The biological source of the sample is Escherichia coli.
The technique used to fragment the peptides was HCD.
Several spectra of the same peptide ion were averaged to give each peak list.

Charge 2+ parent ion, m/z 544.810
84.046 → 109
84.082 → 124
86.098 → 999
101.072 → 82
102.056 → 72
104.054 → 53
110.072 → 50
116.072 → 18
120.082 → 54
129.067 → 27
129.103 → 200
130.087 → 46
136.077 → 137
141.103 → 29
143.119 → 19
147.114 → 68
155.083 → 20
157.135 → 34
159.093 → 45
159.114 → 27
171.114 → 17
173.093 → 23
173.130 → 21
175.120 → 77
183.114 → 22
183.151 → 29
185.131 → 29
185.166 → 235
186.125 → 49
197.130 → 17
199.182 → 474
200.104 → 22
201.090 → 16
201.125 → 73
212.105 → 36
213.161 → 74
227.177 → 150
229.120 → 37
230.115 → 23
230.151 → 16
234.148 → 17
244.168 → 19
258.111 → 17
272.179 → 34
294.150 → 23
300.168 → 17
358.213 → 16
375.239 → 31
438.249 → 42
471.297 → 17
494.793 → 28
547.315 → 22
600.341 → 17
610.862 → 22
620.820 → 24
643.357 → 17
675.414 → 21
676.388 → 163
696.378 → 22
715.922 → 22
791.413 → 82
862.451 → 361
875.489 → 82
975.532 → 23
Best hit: LIADMGLTVR
Match confidence: very strong, 99%
Not ruled out: none in contention
Elemental formula: C47H85N13O14S
Explained intensity: 56%
Residues the ladder does not order: M5-L7, T8-V9
Peak assignments:
175.120,y1
375.239,y3
676.388,y6
791.413,y7
862.451,y8
975.532,y9
227.177,b2
358.213,y3-NH3
471.297,y4-NH3
696.378,b7-H2O
199.182,a2
143.119,int(GL-CO)
157.135,int(IA-CO)
171.114,int(GL)
173.130,int(TV-CO)
183.114,int(TV-H2O)
185.131,int(IA)
201.125,int(TV)
86.098,immonium L/I
104.054,immonium M